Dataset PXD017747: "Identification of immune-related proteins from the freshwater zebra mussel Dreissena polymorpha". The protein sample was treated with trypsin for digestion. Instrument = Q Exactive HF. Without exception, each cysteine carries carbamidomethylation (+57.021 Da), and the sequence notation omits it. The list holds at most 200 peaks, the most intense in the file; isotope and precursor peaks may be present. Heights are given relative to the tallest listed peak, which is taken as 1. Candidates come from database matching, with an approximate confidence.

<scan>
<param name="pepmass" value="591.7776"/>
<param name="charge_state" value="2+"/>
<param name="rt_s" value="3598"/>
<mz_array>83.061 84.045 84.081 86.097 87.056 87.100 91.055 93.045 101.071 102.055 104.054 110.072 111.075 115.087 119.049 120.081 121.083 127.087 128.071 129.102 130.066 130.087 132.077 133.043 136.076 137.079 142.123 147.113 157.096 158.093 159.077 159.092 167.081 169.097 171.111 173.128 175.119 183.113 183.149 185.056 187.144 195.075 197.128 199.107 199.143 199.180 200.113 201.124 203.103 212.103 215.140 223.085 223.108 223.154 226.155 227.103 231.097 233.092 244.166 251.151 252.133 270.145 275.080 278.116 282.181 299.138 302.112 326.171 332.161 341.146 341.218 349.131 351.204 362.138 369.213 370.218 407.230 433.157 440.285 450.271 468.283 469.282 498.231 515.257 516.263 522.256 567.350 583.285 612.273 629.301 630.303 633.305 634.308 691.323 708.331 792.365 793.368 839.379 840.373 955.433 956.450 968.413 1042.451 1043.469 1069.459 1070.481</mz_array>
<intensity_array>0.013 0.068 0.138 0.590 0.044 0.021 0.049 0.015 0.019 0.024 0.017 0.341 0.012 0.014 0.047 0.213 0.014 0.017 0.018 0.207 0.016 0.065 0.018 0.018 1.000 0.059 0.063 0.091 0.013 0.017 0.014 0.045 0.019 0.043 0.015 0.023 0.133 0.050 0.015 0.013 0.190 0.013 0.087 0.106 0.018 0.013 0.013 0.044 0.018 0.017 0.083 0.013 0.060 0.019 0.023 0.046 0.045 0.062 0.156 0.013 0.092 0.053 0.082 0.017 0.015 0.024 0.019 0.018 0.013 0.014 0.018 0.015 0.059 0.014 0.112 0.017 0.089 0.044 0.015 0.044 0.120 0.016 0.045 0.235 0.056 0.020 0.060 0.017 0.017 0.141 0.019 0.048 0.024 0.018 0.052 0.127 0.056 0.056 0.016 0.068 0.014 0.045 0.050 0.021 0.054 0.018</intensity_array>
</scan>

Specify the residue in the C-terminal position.
Residue: lysine (K).

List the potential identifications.
ITEMWDYPK [99%]

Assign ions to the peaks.
136.076 (imm Y), 86.097 (imm L/I), 129.102 (y1-H2O), 187.144 (a2), 244.166 (y2), 84.081 (imm K-NH3), 147.113 (y1), 407.230 (y3), 197.128 (b2-H2O), 215.140 (b2), 84.045 (imm E-H2O), 130.087 (y1-NH3), 137.079 (imm Y 13C), 839.379 (y6), 1069.459 (y8), 708.331 (y5), 159.092 (imm W), 968.413 (y7), 231.097 (internal-TE), 433.157 (internal-MWD), 102.055 (imm E), 226.155 (y2-H2O), 87.100 (imm L/I 13C), 522.256 (y4), 302.112 (internal-WD), 203.103 (internal-TE-CO), 326.171 (b3-H2O), 104.054 (imm M), 362.138 (internal-TEM)

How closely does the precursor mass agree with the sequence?
Theoretical m/z 591.7786; mass error -1.7 ppm.

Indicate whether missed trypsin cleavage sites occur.
The peptide contains none.

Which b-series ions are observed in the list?
b2.